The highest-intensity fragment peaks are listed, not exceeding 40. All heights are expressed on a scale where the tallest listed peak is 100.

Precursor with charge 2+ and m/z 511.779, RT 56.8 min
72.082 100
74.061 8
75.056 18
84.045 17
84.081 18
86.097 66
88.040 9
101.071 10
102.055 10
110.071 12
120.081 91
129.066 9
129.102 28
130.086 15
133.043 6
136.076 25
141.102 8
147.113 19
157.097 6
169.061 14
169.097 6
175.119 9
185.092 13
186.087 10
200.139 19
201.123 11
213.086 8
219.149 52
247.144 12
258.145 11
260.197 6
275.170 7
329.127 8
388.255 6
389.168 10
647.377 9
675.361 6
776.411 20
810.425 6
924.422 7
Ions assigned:
mz,ion
147.11,y(1)
275.17,y(2)
388.26,y(3)
675.36,y(6)
776.41,y(7)
247.14,b(2)
129.10,y(1)-H2O
130.09,y(1)-NH3
258.15,y(2)-NH3
219.15,a(2)
201.12,internal VT
389.17,internal TSAE
72.08,imm(V)
74.06,imm(T)
84.05,imm(E-H2O)
84.08,imm(K-NH3)
86.10,imm(L/I)
101.07,imm(Q)
102.06,imm(E)
120.08,imm(F)
Candidates:
#1 FVTSAEIQK (near certain)
Modifications: none; Molecular formula: C46H75N11O15; Calculated monoisotopic mass: 1021.5444 Da; Organism: Glycine max; Order not shown by the fragments: F1-V2, S4-E6

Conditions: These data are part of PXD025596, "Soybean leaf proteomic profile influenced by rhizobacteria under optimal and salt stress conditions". Species: Glycine max. The peptides come from proteins digested with trypsin. The mass spectrometer used for acquisition was Q Exactive HF.